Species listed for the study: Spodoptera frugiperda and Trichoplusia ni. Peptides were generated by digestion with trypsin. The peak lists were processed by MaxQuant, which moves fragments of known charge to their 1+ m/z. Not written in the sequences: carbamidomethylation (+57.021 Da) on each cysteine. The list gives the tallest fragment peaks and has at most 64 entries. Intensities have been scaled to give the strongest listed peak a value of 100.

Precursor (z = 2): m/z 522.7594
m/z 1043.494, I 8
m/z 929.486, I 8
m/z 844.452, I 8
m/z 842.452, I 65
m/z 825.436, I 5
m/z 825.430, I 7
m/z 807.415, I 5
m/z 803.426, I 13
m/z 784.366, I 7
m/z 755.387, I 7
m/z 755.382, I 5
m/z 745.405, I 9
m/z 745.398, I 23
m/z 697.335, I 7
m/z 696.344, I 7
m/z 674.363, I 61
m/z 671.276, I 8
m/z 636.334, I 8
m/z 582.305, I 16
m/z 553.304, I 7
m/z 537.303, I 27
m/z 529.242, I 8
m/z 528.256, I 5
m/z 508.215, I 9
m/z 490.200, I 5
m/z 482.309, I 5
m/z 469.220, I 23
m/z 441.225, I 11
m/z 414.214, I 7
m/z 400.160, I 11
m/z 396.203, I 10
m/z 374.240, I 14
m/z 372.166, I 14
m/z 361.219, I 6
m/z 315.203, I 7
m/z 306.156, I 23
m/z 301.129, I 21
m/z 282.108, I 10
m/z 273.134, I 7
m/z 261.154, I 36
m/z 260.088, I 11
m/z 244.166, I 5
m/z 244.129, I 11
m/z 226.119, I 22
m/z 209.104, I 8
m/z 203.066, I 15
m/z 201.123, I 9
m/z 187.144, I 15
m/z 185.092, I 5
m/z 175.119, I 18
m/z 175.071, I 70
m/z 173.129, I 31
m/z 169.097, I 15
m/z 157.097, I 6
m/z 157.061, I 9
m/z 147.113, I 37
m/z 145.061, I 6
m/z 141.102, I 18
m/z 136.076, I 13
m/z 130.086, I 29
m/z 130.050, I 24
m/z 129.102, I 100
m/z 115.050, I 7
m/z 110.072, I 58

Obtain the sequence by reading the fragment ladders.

The neutral mass calculated from the precursor m/z 522.7594 and charge 2+ is 1043.504 Da.

For the y series, read from the C-terminus and start from water plus a proton (19.018):
y1 147.113: +128.095 = K
y2 261.154: +114.041 = N
y3 374.240: +113.086 = L/I
y4 537.303: +163.063 = Y
y5 674.363: +137.060 = H
y6 745.398: +71.035 = A
y7 842.452: +97.054 = P
y8 929.486: +87.034 = S
Whole peptide (MH+) minus the last y ion: 115.03 = D

b ladder (N-terminus first), start = proton (1.007):
b2 203.066: +202.059 = a gap consistent with A + M, or D + S
b? 508.215: +305.149 = residues not identified by this step
b? 671.276: +163.061 = Y
b? 784.366: +113.090 = L/I
Between the last b ion and the whole peptide (MH+ - H2O): 242.13 = a gap consistent with E + L/I, or K + N

The assignment is DSPAHYLNK, and calculation gives its mass as 1043.504 Da. Note that the steps do not separate L from I.

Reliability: 99%
Fragment matches: 147.11 -> y1, 261.15 -> y2, 374.24 -> y3, 537.30 -> y4, 674.36 -> y5, 745.40 -> y6, 842.45 -> y7, 929.49 -> y8, 203.07 -> b2, 508.22 -> b5, 671.28 -> b6, 784.37 -> b7, 129.10 -> y1-H2O, 130.09 -> y1-NH3, 244.13 -> y2-NH3, 825.43 -> y7-NH3, 282.11 -> b3-H2O, 490.20 -> b5-H2O, 175.07 -> a2, 141.10 -> int. PA-CO, 157.10 -> int. SP-CO, 169.10 -> int. PA, 185.09 -> int. SP, 209.10 -> int. AH, 273.13 -> int. HY-CO, 301.13 -> int. HY, 306.16 -> int. PAH, 372.17 -> int. AHY, 414.21 -> int. HYL, 469.22 -> int. PAHY, 528.26 -> int. HYLN, 582.31 -> int. PAHYL, 696.34 -> int. PAHYLN, 110.07 -> H immonium, 136.08 -> Y immonium